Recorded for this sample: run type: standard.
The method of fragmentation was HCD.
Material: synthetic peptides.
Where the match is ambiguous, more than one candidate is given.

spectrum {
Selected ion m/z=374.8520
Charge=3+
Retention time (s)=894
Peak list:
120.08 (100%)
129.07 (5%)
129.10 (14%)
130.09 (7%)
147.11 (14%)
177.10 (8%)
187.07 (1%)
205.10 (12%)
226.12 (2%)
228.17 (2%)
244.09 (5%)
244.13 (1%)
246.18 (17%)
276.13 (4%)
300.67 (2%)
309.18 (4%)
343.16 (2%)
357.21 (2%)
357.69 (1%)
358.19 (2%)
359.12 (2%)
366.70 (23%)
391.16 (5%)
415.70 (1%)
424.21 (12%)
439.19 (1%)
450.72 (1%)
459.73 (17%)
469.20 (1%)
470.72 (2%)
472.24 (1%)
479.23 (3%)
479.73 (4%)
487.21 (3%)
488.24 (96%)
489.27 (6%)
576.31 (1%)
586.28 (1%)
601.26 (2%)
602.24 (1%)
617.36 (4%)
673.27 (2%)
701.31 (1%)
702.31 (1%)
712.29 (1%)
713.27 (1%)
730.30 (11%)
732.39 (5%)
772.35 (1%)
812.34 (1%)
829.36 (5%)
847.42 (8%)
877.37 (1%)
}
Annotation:
mz,ion
120.08,imm F
129.07,internal GA
129.10,y1-H2O
130.09,y1-NH3
147.11,y1
177.10,a2
187.07,internal AD
205.10,b2
228.17,y2-H2O
244.09,internal NE
244.13,internal DK
246.18,y2
276.13,b3
300.67,y5-NH3^2+
309.18,y5^2+
343.16,internal NEV
357.21,y3-H2O
357.69,y6-H2O^2+
358.19,y6-NH3^2+
359.12,internal GADD
366.70,y6^2+
391.16,b4
415.70,y7-NH3^2+
424.21,y7^2+
439.19,b8^2+
450.72,y8-H2O^2+
459.73,y8^2+
472.24,y4-NH3
479.23,y9-H2O^2+
479.73,y9-NH3^2+
487.21,internal DKNE
488.24,y9^2+
489.27,y4
617.36,y5
732.39,y6
847.42,y7
877.37,b8
Top hit: FGADDKNEVK (confidence 99%)
PTMs: none
Calculated monoisotopic mass: 1121.5353 Da
Error: -1.0 ppm
Share of listed intensity explained: 92%
Cleavages seen: 8 of 9
Observed mass: 1121.534 Da